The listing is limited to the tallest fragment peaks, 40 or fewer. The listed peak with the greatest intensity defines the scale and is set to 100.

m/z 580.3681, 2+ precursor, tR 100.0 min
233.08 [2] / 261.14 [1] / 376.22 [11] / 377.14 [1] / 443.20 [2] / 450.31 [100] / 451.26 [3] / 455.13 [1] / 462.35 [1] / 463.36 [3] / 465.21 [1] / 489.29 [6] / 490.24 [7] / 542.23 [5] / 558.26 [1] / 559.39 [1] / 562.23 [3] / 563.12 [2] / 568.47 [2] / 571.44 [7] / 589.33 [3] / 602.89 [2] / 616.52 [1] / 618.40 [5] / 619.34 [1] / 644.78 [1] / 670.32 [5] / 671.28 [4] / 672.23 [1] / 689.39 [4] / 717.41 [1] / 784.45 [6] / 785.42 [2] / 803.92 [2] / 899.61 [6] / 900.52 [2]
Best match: FIPLAELK[TMT6plex] [very strong]
PTMs: a TMT 6/10/11-plex tag on K8
Formula: C54[13C]4H95N10[15N]O13
Precursor mass error: +0.1 ppm
Matched intensity: 73%
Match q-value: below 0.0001
Protein match: Thymocyte nuclear protein 1 (THYN1, Q9P016)
Species: Homo sapiens
Measured neutral mass: 1158.722 Da
Residues whose order the peaks leave open: F1-I2, P3-L4
Assigned peaks:
376.22,y1
377.14,y1 isotope
443.20,a4
450.31,y6^2
489.29,y2
542.23,b5
571.44,prec-18^2
618.40,y3
619.34,y3 isotope
689.39,y4
899.61,y6
900.52,y6 isotope

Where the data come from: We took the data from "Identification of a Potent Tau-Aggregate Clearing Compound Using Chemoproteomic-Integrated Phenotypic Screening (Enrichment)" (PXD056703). Sampled organism(s): Homo sapiens. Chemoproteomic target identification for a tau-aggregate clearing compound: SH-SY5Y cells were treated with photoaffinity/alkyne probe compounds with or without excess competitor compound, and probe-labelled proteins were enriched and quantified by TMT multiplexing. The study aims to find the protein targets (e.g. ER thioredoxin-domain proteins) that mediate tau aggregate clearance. Sample details: strain: SH-SY5Y; material: cell lysate; extract: streptavidin enrichment of probe-labelled proteins. Enzymatic digestion was performed using trypsin. Instrument: Orbitrap Fusion Lumos (fragmentation by CID). Expect fragment mass errors of up to 0.5 m/z.